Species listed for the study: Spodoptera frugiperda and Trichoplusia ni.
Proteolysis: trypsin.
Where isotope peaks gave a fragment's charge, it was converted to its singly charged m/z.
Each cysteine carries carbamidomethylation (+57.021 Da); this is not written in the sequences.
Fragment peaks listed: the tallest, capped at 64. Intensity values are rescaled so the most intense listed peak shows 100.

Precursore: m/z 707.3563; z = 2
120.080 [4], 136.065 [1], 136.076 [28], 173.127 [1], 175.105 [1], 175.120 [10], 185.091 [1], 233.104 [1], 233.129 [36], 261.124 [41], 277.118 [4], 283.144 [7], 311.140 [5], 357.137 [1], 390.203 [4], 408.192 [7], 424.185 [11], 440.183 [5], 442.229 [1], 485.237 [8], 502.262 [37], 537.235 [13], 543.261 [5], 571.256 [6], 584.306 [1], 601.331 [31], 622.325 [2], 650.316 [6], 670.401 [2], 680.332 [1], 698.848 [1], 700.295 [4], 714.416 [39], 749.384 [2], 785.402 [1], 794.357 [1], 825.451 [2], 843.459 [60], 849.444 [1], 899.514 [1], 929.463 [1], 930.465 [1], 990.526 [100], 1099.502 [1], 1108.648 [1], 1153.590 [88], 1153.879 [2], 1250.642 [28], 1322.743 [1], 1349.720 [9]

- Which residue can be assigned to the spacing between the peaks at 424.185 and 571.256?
  Observed 147.071, residue mass 147.068, matched to phenylalanine (F).

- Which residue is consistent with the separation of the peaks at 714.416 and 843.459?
  The two peaks differ by 129.043; this matches glutamate (E), residue mass 129.043.

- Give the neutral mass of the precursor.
  Subtract 1.00728 from the m/z and multiply the result by 2: 1412.698 Da.

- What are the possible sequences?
  YPYFEIVPTER, probability 99%

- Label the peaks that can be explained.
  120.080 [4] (F immonium), 136.065 [1] (unassigned), 136.076 [28] (Y immonium), 173.127 [1] (unassigned), 175.105 [1] (unassigned), 175.120 [10] (y(1)), 185.091 [1] (unassigned), 233.104 [1] (unassigned), 233.129 [36] (a(2)), 261.124 [41] (b(2)), 277.118 [4] (internal FE), 283.144 [7] (internal YF-CO), 311.140 [5] (internal YF), 357.137 [1] (unassigned), 390.203 [4] (internal FEI), 408.192 [7] (internal PYF), 424.185 [11] (b(3)), 440.183 [5] (internal YFE), 442.229 [1] (unassigned), 485.237 [8] (y(4)-NH3), 502.262 [37] (y(4)), 537.235 [13] (internal PYFE), 543.261 [5] (a(4)), 571.256 [6] (b(4)), 584.306 [1] (y(5)-NH3), 601.331 [31] (y(5)), 622.325 [2] (unassigned), 650.316 [6] (internal PYFEI), 670.401 [2] (unassigned), 680.332 [1] (unassigned), 698.848 [1] (parent-NH3 2+), 700.295 [4] (b(5)), 714.416 [39] (y(6)), 749.384 [2] (internal PYFEIV), 785.402 [1] (unassigned), 794.357 [1] (unassigned), 825.451 [2] (y(7)-H2O), 843.459 [60] (y(7)), 849.444 [1] (unassigned), 899.514 [1] (unassigned), 929.463 [1] (unassigned), 930.465 [1] (unassigned), 990.526 [100] (y(8)), 1099.502 [1] (unassigned), 1108.648 [1] (unassigned), 1153.590 [88] (y(9)), 1153.879 [2] (unassigned), 1250.642 [28] (y(10)), 1322.743 [1] (unassigned), 1349.720 [9] (unassigned)

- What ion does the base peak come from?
  The signal at m/z 990.526 corresponds to y(8), namely the last 8 residues (FEIVPTER), charge 1+.

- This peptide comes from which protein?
  Hypoxia up-regulated protein 1 (LOC113508064, A0A7E5X2D5, Trichoplusia ni), residues 114 to 124.

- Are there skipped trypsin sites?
  None present.

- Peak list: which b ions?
  b2, b3, b4 and b5.